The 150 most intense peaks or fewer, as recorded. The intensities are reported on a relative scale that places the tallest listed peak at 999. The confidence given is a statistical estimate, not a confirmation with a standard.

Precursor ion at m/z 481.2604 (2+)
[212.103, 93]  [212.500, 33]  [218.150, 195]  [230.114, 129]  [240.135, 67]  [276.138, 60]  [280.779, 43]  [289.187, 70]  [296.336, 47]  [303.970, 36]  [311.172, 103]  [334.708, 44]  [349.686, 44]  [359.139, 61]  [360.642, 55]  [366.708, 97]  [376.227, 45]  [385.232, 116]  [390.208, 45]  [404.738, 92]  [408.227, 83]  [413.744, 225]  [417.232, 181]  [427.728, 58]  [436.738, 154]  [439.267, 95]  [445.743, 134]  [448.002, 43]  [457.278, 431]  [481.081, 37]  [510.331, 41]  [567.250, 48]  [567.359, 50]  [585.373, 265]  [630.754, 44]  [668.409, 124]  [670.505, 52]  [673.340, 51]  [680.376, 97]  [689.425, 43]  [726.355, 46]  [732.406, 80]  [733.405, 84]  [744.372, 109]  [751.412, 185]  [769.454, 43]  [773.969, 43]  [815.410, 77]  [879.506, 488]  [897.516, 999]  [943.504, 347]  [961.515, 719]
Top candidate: AGTM[Oxidation]KPAAAK [0.99]
Modifications: oxidation on M4
Theoretical neutral mass: 960.5063 Da
Explained intensity: 57%
Cleavages seen: 8 of 9
Order not shown by the fragments: P6-A7
Identified fragments: 961.515 -> p, 457.278 -> y5, 585.373 -> y6, 413.744 -> y9-CH4SO++, 218.150 -> y2, 751.412 -> b9-CH4SO, 417.232 -> y8++, 436.738 -> y9-H2O++, 445.743 -> y9++, 230.114 -> b3, 668.409 -> y7-CH4SO, 385.232 -> y8-CH4SO++, 744.372 -> b8, 311.172 -> int. PAAA, 680.376 -> b8-CH4SO, 366.708 -> y7++, 212.103 -> b3-H2O, 408.227 -> y8-H2O++, 732.406 -> y7, 815.410 -> b9, 289.187 -> y3, 240.135 -> int. PAA, 359.139 -> b4-H2O, 673.340 -> b7, 726.355 -> b8-H2O, 334.708 -> y7-CH4SO++, 769.454 -> y8-CH4SO

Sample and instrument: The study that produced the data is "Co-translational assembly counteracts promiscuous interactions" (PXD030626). The sample originates from Saccharomyces cerevisiae. Conditions of this sample: material: affinity pull-down eluate. Protease used: trypsin. Acquired on Orbitrap Fusion Lumos. The software merged each recognised isotope cluster into one peak at charge 1.